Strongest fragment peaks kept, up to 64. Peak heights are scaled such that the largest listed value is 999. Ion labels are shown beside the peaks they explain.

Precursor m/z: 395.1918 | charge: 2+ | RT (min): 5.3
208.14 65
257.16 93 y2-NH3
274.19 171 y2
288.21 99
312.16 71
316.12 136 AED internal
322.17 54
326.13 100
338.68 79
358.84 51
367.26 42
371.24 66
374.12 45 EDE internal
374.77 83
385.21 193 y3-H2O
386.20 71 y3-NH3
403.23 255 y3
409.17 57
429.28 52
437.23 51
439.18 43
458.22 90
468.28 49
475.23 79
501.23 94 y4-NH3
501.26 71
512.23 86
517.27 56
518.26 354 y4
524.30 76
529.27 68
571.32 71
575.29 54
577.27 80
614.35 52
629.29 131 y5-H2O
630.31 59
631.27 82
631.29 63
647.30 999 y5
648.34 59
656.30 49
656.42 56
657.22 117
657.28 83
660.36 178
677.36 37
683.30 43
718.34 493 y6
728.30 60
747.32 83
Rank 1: AAEDEVR
Probability correct: 0.99
Competing matches: none
Elemental formula: C31H52N10O14
Matched intensity: 53%
Source protein: Biopolymer transport protein ExbB (exbB, Q57BL1)
Position in protein: 154-160
Protein's organism: Brucella abortus
Observed mass: 788.369 Da
Order not fixed by the main ion series: V6-R7

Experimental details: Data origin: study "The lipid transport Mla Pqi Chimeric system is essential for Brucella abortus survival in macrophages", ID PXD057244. Sample from Brucella abortus. Protein cleavage by trypsin. Source instrument: timsTOF Pro.